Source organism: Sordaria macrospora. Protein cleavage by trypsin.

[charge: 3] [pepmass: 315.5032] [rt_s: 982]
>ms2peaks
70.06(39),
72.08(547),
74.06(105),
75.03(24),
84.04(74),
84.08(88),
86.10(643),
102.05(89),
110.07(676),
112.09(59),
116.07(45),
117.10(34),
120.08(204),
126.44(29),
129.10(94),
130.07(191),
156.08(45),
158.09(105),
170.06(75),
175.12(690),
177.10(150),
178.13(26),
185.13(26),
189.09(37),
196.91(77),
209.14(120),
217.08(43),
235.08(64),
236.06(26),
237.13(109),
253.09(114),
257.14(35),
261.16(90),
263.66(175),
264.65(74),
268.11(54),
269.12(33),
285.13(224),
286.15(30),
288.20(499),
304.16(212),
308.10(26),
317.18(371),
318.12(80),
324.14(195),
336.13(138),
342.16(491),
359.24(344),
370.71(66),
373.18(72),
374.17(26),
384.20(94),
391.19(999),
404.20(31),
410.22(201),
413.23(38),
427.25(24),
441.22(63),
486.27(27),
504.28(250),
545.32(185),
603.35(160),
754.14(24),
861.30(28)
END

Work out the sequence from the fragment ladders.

The 3+ precursor ion, m/z 315.5032, has neutral mass 943.488 Da.

y series, C-terminal end first, starting from the mass of water plus a proton (19.018):
y1 175.12: +156.10 = R
y2 304.16: +129.04 = E
y3 391.19: +87.03 = S
y4 504.28: +113.09 = L/I
y5 603.35: +99.07 = V
Delta (MH+ - last y): 341.15 = a gap, not read here

b series read N-terminus first; origin at a proton (1.007):
b 342.16: +341.15 = a gap, not read here
b 441.22: +99.06 = V

So far the sequence reads {341.15}VLSER, with masses in place of the unread parts. Any L could be I.

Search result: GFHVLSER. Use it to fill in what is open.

GFH weighs 341.149, for the gap of 341.15.
Peptide mass: 943.488 Da (calculated).

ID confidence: firm
Fragment ions:
175.12  y1
304.16  y2
391.19  y3
504.28  y4
603.35  y5
370.71  y6(2+)
342.16  b3
441.22  b4
158.09  y1-NH3
286.15  y2-H2O
373.18  y3-H2O
374.17  y3-NH3
486.27  y4-H2O
324.14  b3-H2O
177.10  a2
413.23  a4
189.09  int(SE-CO)
209.14  int(HV-CO)
217.08  int(SE)
237.13  int(HV)
257.14  int(FH-CO)
285.13  int(FH)
384.20  int(FHV)
72.08  Imm-V
84.04  Imm-E-H2O
86.10  Imm-L/I
102.05  Imm-E
110.07  Imm-H
112.09  Imm-R-NH3
120.08  Imm-F